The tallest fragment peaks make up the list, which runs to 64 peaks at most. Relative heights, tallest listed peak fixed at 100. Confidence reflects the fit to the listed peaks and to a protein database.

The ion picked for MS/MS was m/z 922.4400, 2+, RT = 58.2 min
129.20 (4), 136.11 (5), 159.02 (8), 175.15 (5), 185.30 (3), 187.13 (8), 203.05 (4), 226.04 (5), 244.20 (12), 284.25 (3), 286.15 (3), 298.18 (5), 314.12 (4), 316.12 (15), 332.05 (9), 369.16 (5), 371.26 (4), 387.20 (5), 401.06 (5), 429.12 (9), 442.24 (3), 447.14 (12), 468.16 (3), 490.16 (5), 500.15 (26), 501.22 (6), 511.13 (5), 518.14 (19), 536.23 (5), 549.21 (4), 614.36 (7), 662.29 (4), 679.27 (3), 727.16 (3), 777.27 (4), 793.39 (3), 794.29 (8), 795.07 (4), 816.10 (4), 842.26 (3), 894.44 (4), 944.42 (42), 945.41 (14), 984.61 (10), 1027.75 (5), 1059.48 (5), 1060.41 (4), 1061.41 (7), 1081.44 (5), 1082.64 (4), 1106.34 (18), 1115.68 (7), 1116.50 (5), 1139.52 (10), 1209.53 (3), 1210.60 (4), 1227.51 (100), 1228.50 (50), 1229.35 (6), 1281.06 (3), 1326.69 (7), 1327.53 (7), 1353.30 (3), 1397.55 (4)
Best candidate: SVEMAVPADPANLDSEAK
Probability correct: 99%
Next best: none in contention
Chemical formula: C77H126N20O30S; Calculated mass: 1842.8669 Da; Matched intensity: 62%; Backbone bonds with an ion: 9 of 17; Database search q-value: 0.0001; Organism: Xenopus laevis; Neutral mass: 1842.865 Da
Ions assigned: a2+ at 159.02 | b2+ at 187.13 | b3-H2O+ at 298.18 | b3+ at 316.12 | b4-H2O+ at 429.12 | b4+ at 447.14 | a5+ at 490.16 | b5-H2O+ at 500.15 | b5-H2O+ isotope at 501.22 | b5+ at 518.14 | y5+ at 549.21 | y12++ at 614.36 | y6+ at 662.29 | y9+ at 944.42 | y9+ isotope at 945.41 | y10+ at 1059.48 | y12-H2O+ at 1209.53 | y12-NH3+ at 1210.60 | y12+ at 1227.51 | y12+ isotope at 1228.50 | y13+ at 1326.69 | y13+ isotope at 1327.53

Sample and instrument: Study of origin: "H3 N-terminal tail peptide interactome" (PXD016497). Sample origin: Xenopus laevis. Sample details: material: egg extract; extract: biotinylated H3.3 N-terminal tail peptide pull-down, streptavidin beads. The enzyme used for digestion was trypsin. Instrument and fragmentation method: Orbitrap Fusion, HCD. MS2 resolution: low (0.5 m/z tolerance).